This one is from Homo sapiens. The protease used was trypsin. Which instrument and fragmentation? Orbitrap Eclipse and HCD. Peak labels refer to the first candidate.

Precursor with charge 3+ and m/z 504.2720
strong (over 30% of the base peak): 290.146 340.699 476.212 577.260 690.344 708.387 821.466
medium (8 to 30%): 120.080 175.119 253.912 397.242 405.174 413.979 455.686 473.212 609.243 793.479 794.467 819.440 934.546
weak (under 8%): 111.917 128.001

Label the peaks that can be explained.
175.119 [y1 +R], 290.146 [y2 +D], 405.174 [y3 +D], 476.212 [y4 +A], 577.260 [y5 +T], 690.344 [y6 +L], 708.387 [b5], 821.466 [b6 +L], 934.546 [b7 +L], 793.479 [a6], 120.080 [F immonium]

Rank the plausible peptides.
- FYRQLLLTADDR [almost certain, 99%]

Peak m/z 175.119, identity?
The peak at m/z 175.119 belongs to y1, i.e. the last residue (R), charge 1+.